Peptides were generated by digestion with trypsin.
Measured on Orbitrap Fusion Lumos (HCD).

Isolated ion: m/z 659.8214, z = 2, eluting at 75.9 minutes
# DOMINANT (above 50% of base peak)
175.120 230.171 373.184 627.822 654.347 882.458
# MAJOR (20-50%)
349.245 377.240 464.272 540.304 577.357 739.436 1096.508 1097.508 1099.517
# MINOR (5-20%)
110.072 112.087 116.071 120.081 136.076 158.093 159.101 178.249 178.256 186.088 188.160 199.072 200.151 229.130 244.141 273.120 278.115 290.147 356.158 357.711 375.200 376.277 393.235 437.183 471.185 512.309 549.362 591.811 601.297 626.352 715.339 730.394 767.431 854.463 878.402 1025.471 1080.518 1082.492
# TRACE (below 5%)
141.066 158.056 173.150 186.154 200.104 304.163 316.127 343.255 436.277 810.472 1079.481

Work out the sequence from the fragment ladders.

A neutral mass of 1317.628 Da follows from the precursor at m/z 659.8214 with charge 2+.

y series from the C-terminal end, starting value H2O + H+ (19.018):
y1 175.120: +156.102 = R
y2 290.147: +115.027 = D
y3 437.183: +147.036 = M(+15.99)
Remaining mass between the last y ion and MH+: 881.45 = a stretch of undetermined residues

b ions in order from the N-terminus, measured from a proton (1.007):
b1 377.240: +376.233 = F with the terminal +229.16
b2 540.304: +163.064 = Y
b3 654.347: +114.043 = N
b4 767.431: +113.084 = L/I
b5 882.458: +115.027 = D
Interval from the last b ion to the full peptide (MH+ less H2O): 418.17 = a stretch of undetermined residues

We match the spectrum to (+229.16)-FYNIDM(+15.99)DR, calculated mass 1317.623 Da. Telling L from I takes more than these masses.

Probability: 99%
Explained peaks:
- p-CH4SO++, 627.822
- cleaved tag, 230.171
- y_1+, 175.120
- y_3-CH4SO+, 373.184
- b_3+, 654.347
- b_5+, 882.458
- b_1+, 377.240
- b_2+, 540.304
- a_1+, 349.245
- a_4+, 739.436
- y_1-NH3+, 158.093
- y_7-CH4SO+, 878.402
- a_5+, 854.463
- b_4+, 767.431
- y_2+, 290.147
- Imm-Y, 136.076
- a_3+, 626.352
- a_2+, 512.309
- b_7-CH4SO+, 1080.518
- y_2-NH3+, 273.120
- y_3+, 437.183
- Imm-F, 120.081
- y_6-CH4SO+, 715.339
- Imm-R-NH3, 112.087
- y_5-CH4SO+, 601.297